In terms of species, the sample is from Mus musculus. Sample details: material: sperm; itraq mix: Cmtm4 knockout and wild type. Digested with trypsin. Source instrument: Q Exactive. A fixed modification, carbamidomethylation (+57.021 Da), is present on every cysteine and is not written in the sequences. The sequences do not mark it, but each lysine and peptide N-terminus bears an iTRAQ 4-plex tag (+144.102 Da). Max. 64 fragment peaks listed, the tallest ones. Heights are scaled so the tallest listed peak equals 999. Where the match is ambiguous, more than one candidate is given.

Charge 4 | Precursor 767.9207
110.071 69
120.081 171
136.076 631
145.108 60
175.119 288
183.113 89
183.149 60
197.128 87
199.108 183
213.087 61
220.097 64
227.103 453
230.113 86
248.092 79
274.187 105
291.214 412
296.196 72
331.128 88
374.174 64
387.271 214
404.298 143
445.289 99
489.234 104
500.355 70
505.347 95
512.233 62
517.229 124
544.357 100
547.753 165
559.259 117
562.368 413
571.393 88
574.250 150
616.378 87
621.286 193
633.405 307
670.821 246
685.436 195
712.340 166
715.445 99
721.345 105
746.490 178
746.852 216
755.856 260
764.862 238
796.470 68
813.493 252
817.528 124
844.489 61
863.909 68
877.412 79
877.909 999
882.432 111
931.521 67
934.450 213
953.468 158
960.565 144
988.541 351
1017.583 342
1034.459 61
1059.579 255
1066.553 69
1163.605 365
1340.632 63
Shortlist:
1. NDANPETHAFVTSPEIVTALAIAGTLK	near certain, 99%
Chemical formula: C131[13C]6H222N34[15N]2O43; Monoisotopic mass: 3067.6433 Da; Precursor error: +3.4 ppm; Matched intensity: 54%; Bonds covered: 16 of 26; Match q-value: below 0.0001; Protein match: Aconitate hydratase, mitochondrial (Aco2, Q99KI0); Residues: 480-506; Precursor neutral mass: 3067.654 Da
Fragment ions:
110.071 69 immonium H
120.081 171 immonium F
136.076 631 none
145.108 60 cleaved tag
175.119 288 none
183.113 89 none
183.149 60 none
197.128 87 none
199.108 183 int PE-CO
213.087 61 none
220.097 64 none
227.103 453 int PE
230.113 86 int AGT
248.092 79 none
274.187 105 y1-NH3+
291.214 412 y1+
296.196 72 none
331.128 88 none
374.174 64 none
387.271 214 y2-NH3+
404.298 143 y2+
445.289 99 none
489.234 104 none
500.355 70 none
505.347 95 y3+
512.233 62 b8++
517.229 124 none
544.357 100 y4-H2O+
547.753 165 b9++
559.259 117 b4+
562.368 413 y4+
571.393 88 none
574.250 150 none
616.378 87 y5-NH3+
621.286 193 b10++
633.405 307 y5+
670.821 246 b11++
685.436 195 none
712.340 166 b12-H2O++
715.445 99 none
721.345 105 b12++
746.490 178 y6+
746.852 216 none
755.856 260 b13-H2O++
764.862 238 b13++
796.470 68 none
813.493 252 none
817.528 124 y7+
844.489 61 none
863.909 68 none
877.412 79 none
877.909 999 b15++
882.432 111 none
931.521 67 none
934.450 213 b16++
953.468 158 none
960.565 144 none
988.541 351 none
1017.583 342 none
1034.459 61 none
1059.579 255 none
1066.553 69 none
1163.605 365 none
1340.632 63 b11+